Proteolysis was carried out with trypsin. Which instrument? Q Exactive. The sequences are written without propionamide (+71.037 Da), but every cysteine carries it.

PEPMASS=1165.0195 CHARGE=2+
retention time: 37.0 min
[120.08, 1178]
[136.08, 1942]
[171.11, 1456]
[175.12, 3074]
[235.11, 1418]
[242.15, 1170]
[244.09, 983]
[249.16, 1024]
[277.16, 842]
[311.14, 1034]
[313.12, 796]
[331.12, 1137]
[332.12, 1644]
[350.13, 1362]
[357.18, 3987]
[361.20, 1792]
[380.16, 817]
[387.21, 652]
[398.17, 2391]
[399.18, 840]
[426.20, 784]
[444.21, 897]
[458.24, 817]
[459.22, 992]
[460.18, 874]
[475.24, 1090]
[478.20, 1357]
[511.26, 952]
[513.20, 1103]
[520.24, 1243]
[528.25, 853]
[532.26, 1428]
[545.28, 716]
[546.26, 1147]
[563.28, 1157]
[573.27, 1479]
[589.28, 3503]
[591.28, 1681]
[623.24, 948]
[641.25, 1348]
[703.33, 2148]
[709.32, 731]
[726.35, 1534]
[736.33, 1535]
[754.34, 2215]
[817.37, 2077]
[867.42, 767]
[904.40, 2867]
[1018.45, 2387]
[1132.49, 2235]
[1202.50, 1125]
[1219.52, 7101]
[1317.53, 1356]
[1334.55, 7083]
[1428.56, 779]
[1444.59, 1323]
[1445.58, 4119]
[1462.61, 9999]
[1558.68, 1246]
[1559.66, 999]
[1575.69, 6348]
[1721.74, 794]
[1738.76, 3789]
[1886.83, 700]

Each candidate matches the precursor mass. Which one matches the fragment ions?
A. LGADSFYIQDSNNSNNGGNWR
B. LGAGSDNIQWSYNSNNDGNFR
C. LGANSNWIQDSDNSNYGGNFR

Candidate A: LGADSFYIQDSNNSNNGGNWR. The b and y ions that match come to 22 for A, 4 for B and 4 for C.

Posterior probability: 0.99
Fragment annotation:
F immonium: 120.08
Y immonium: 136.08
b2: 171.11
y1: 175.12
SF internal: 235.11
b3: 242.15
QD internal: 244.09
YI-CO internal: 249.16
YI internal: 277.16
FY internal: 311.14
QDS-H2O internal: 313.12
QDS internal: 331.12
DSF-H2O internal: 332.12
DSF internal: 350.13
b4: 357.18
y2: 361.20
b5-H2O: 426.20
b5: 444.21
y3: 475.24
SFYI internal: 511.26
DSFY internal: 513.20
YIQD internal: 520.24
y4: 532.26
a6: 563.28
b6-H2O: 573.27
y5: 589.28
b6: 591.28
y6: 703.33
a7: 726.35
b7-H2O: 736.33
b7: 754.34
y7: 817.37
b8: 867.42
y8: 904.40
y9: 1018.45
y10: 1132.49
y11-NH3: 1202.50
y11: 1219.52
y12-NH3: 1317.53
y12: 1334.55
y13-H2O: 1444.59
y13-NH3: 1445.58
y13: 1462.61
y14-NH3: 1558.68
y14: 1575.69
y15-NH3: 1721.74
y15: 1738.76